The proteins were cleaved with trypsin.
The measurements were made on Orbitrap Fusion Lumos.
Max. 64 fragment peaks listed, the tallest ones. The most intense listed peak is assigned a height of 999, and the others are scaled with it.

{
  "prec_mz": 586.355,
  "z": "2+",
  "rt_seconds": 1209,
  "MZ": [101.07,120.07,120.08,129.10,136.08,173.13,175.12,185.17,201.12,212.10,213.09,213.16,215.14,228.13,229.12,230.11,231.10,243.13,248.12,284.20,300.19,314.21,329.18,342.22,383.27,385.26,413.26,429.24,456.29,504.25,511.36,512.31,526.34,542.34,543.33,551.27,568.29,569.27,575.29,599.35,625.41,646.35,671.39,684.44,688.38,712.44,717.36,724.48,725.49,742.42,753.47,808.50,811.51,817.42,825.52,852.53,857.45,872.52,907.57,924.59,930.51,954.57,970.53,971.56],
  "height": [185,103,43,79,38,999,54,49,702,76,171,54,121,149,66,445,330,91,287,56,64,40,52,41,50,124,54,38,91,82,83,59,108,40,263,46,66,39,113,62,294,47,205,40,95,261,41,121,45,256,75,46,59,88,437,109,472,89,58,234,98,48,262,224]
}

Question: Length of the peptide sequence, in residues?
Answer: 11 amino acid residues.

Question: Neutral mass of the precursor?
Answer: 1170.695 Da, found by subtracting 1.00728 from the m/z and multiplying the difference by 2.

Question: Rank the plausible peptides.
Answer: {"SLVNKGILVQT": "secure, 99%"}

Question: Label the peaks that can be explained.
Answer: 120.07 y1, 248.12 y2, 872.52 y8, 201.12 b2, 300.19 b3, 542.34 b5, 599.35 b6, 712.44 b7, 825.52 b8, 924.59 b9, 230.11 y2-H2O, 231.10 y2-NH3, 329.18 y3-H2O, 954.57 y9-NH3, 808.50 b8-NH3, 907.57 b9-NH3, 173.13 a2, 684.44 a7, 185.17 int(LV-CO), 213.16 int(LV), 228.13 int(VQ), 284.20 int(GIL), 342.22 int(VNK), 383.27 int(GILV), 101.07 imm. Q